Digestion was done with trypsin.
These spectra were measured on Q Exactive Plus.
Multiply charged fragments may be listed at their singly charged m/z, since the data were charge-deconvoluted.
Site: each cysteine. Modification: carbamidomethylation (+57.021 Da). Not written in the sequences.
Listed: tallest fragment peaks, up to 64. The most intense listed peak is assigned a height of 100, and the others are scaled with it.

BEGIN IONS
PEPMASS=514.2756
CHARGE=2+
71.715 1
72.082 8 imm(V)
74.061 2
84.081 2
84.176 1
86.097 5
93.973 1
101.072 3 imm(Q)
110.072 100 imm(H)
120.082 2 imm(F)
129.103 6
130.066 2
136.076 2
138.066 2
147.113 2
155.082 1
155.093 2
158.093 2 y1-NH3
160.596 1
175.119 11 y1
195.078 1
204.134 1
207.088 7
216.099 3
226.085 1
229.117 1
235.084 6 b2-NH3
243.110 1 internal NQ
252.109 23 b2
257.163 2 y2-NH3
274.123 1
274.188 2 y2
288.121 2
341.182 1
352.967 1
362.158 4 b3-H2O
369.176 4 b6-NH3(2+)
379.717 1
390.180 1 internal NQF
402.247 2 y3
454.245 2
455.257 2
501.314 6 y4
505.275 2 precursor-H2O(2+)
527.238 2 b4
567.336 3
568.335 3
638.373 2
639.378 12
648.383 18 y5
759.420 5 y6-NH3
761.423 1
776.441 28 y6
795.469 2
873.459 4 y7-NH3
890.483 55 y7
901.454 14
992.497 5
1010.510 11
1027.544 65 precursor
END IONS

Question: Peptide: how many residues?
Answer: Residues: 8.

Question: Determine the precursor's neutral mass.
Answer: It comes to 1026.537 Da, via (m/z − 1.00728) × 2.

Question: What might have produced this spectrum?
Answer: HNQFVQVR (prob. 0.99)

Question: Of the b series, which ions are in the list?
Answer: b2 and b4.

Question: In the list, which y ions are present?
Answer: y1, y2, y3, y4, y5, y6 and y7.